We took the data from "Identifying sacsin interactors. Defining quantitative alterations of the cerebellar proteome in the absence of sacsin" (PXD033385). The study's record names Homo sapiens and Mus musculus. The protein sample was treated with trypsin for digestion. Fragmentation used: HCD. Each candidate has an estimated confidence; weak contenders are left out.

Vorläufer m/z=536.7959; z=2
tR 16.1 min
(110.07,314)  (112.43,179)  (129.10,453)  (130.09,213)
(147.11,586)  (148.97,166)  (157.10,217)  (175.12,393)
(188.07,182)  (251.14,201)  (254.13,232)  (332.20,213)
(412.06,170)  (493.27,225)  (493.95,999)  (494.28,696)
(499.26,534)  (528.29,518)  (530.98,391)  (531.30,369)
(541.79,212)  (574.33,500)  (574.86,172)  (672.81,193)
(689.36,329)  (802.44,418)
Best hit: NRIDIANTR 99%
Chemical formula: C43H77N17O15 | Bond coverage: 4 of 8 | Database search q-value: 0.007 | Protein: Synaptosomal-associated protein 23 (Snap23, O09044) | Order not fixed by the main ion series: N1-R2, I5-T8
Peak annotations: y1 = 175.12, b2-NH3 = 254.13, b4 = 499.26, precursor-NH3++ = 528.29, y5 = 574.33, y6 = 689.36, y7 = 802.44